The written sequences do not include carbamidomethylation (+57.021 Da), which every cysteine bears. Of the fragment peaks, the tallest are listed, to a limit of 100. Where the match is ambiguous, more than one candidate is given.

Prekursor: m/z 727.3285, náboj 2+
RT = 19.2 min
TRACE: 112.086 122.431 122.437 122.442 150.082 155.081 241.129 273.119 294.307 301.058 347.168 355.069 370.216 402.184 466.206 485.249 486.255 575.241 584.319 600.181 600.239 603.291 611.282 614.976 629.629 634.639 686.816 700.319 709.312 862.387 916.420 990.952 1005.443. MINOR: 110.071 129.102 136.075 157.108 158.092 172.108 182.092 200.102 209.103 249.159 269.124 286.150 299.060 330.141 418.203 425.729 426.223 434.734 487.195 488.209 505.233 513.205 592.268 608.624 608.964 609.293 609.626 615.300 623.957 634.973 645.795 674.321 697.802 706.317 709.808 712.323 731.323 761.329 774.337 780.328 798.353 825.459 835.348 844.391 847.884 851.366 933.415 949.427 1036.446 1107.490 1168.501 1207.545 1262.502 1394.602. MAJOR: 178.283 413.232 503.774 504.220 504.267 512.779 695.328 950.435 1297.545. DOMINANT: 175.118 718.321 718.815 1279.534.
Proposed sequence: ERISDM(+15.99)CKENR (prob. 65%); another sequence or form (prob. 35%)
Assigned peaks:
mz,ion
718.815,precursor-NH3 2+
1279.534,b10
175.118,y1
718.321,precursor-H2O 2+
695.328,precursor-CH4SO 2+
1168.501,y9
835.348,y6-H2O
706.317,y5
286.150,b2
1036.446,b8
418.203,y3
1262.502,b10-NH3
269.124,b2-NH3
157.108,y1-H2O
158.092,y1-NH3
112.086,immonium R-NH3

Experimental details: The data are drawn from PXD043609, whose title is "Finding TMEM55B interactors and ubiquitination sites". The sample under study is from Homo sapiens. The study asks how the lysosomal protein TMEM55B coordinates cellular responses to oxidative stress. GFP-tagged TMEM55B (wild type or the PPXY-motif mutant P66A) was immunoprecipitated from U2OS cells treated with or without sodium arsenite, and the interactors and ubiquitination sites of TMEM55B were identified by mass spectrometry. Sample details: strain: U2OS; material: cells; genotype: overexpression of TMEM55B-GFP; extract: GFP immunoprecipitation, gel bands. Cleaved with trypsin. Run on Orbitrap Fusion Lumos, fragmented with HCD.